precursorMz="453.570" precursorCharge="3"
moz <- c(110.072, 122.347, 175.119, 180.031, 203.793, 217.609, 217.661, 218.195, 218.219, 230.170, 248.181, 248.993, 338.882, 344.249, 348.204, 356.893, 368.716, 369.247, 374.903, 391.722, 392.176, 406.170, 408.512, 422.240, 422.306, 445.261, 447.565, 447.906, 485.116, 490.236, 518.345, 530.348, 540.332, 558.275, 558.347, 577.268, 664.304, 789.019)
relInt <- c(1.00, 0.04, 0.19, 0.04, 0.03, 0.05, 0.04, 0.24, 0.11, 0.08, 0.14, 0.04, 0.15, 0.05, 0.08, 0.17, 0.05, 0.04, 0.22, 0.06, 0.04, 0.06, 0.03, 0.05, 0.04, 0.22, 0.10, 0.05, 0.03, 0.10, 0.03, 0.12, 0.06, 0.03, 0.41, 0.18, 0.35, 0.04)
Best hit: (tmt)-GASLHSSGGSGGR
ID confidence: firm
Modified residues: a TMT 6/10/11-plex tag on the N-terminus
Elemental formula: C51[13C]4H92N19[15N]O20
Calculated monoisotopic mass: 1357.6901 Da
Share of listed intensity explained: 62%
Bonds covered: 6 of 12
Species: Rattus norvegicus
Measured neutral mass: 1357.688 Da
Order taken from the database: G1-S3, G8-G12
Labelled peaks:
y1: 175.119
y6: 490.236
y7: 577.268
y8: 664.304
b3: 445.261
b4: 558.347
b5++: 348.204
b6++: 391.722
y9-H2O++: 392.176
b4-H2O: 540.332
a4: 530.348
p-H2O+++: 447.565
immonium H: 110.072
cleaved tag: 230.170

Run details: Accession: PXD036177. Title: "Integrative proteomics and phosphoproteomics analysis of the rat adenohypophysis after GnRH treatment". Taxon: Rattus norvegicus. Sample conditions: material: adenohypophysis; multiplexed conditions: negative control and GnRH (gonadorelin) treated. The proteins underwent trypsin digestion. Instrument: Q Exactive HF; fragmentation: HCD.